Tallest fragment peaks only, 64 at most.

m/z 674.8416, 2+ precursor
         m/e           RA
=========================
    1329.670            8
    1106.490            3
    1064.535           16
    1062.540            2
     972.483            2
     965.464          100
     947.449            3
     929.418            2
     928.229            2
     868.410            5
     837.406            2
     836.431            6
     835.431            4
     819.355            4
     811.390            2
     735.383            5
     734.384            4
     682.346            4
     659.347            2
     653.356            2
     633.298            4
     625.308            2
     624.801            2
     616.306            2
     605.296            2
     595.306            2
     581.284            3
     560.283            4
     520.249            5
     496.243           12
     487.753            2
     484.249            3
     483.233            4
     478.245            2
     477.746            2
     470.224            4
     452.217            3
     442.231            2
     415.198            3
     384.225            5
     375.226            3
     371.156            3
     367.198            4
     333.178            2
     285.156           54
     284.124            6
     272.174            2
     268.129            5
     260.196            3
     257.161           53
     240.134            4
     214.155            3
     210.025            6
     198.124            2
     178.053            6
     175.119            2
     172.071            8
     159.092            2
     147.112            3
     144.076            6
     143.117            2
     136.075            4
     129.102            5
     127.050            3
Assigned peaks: 147.11 = y1 +K, 333.18 = y3 +GE, 496.24 = y4 +Y, 595.31 = y5 +V, 682.35 = y6 +S, 811.39 = y7 +E, 868.41 = y8 +G, 965.46 = y9 +P, 483.23 = y9^2, 1064.54 = y10 +V, 172.07 = b1 +[Carbamidomethyl]-N, 285.16 = b2 +L, 384.23 = b3 +V, 129.10 = y1-H2O, 947.45 = y9-H2O, 268.13 = b2-NH3, 367.20 = b3-NH3, 835.43 = b8-H2O, 836.43 = b8-NH3, 144.08 = a1, 257.16 = a2, 284.12 = int PGE, 371.16 = int PGES, 470.22 = int PGESV, 136.08 = immonium Y
Potential peptides:
1. [Carbamidomethyl]-NLVPGESVYGEK 75%
2. something else 25%
Measured neutral mass: 1347.669 Da

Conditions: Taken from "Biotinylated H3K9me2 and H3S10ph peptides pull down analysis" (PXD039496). Origin (species): Mus musculus. Experimental condition: strain: EGFP-SSC cell line; material: spermatogonial stem cell lysate; treatment: H3S10ph peptide bait; time: 48 h differentiation co-culture; extract: biotin-streptavidin peptide pull-down, on-bead digest. Proteins were cut into peptides with trypsin. Instrument used: Orbitrap Fusion Lumos. Peaks come from MaxQuant's processed lists, in which most multiply charged fragments are given as 1+.